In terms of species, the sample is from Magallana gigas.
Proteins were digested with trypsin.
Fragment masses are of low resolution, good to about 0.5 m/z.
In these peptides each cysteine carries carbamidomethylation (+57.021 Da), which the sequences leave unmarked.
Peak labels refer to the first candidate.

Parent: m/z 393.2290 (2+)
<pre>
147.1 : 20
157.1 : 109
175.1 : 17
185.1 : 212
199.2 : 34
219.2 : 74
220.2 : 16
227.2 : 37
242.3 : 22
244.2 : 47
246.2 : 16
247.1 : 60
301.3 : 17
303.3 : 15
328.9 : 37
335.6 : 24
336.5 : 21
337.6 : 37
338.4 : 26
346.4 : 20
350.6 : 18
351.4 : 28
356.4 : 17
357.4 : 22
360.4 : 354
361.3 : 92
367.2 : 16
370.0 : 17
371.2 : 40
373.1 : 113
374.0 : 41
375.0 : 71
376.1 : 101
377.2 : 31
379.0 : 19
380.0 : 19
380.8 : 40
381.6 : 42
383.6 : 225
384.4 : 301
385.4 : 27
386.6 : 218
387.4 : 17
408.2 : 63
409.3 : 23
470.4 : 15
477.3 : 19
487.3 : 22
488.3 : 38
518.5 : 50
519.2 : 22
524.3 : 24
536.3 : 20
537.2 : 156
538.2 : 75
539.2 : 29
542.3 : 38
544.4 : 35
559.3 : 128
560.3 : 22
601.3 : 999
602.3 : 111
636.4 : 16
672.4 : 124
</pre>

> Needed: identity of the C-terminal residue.
Lysine, K.

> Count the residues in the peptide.
It has 9 residues.

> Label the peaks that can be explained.
- y1 +K, 147.1
- y2 +P, 244.2
- y5 +GSV, 487.3
- y6 +G, 544.4
- y7 +G, 601.3
- y8 +A, 672.4
- b2 +LA, 185.1
- b7, 542.3
- y2-NH3, 227.2
- b7-H2O, 524.3
- a2, 157.1
- parent-H2O++, 384.4
- y7 13C, 602.3

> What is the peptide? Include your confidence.
LAGGGSVPK (prob. 99%)

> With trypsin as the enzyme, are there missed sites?
Zero.

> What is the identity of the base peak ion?
The signal at m/z 601.3 corresponds to y7, namely the last 7 residues (GGGSVPK), charge 1+.